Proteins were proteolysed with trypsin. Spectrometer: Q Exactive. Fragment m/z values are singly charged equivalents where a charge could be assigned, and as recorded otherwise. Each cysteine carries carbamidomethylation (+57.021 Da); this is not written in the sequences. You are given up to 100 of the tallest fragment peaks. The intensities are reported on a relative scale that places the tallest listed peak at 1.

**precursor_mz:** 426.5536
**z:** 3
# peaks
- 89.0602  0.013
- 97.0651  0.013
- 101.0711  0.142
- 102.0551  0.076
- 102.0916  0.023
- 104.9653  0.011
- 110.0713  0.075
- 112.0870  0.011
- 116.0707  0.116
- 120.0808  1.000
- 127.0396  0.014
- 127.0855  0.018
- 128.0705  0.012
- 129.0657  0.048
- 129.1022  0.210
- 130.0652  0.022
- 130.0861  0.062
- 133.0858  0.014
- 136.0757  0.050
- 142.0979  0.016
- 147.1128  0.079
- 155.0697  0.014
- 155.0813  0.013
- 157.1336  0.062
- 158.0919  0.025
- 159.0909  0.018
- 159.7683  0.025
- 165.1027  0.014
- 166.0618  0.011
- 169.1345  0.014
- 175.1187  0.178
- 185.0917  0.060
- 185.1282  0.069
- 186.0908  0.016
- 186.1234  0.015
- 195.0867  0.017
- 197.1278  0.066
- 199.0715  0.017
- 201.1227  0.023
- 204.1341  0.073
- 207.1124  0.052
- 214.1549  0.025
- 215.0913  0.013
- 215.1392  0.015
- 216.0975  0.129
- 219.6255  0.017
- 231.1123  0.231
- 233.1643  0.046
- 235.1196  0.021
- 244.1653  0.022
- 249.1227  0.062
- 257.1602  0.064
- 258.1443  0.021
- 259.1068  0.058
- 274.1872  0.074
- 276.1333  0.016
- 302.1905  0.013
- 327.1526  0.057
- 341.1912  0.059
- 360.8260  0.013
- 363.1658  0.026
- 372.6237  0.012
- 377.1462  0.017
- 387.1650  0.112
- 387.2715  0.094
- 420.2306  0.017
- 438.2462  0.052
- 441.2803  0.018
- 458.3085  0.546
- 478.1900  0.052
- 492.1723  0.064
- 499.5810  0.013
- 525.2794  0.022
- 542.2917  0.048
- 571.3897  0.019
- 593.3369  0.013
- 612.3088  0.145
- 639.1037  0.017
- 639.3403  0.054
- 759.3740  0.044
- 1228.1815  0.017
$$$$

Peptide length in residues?
Residues: 11.

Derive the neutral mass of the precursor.
Neutral mass: 1276.639 Da; formula: (m/z − 1.00728) × 3.

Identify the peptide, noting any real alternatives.
TNFDNDIALVR (confidence 99%)

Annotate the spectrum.
- y1 +R, 175.12
- y2 +V, 274.19
- y3 +L, 387.27
- y4 +A, 458.31
- y5 +I, 571.39
- b2 +TN, 216.10
- b3 +F, 363.17
- b4 +D, 478.19
- y1-NH3, 158.09
- y2-NH3, 257.16
- y4-NH3, 441.28
- b2-NH3, 199.07
- internal IA-CO, 157.13
- internal IA, 185.13
- internal NFD, 377.15
- internal FDND, 492.17
- immonium R-NH3, 112.09
- immonium F, 120.08

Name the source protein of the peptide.
Complement C1s subcomponent (C1S, P09871), residues 524 to 534.

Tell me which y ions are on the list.
y1, y2, y3, y4 and y5.

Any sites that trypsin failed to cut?
Missed sites: 0.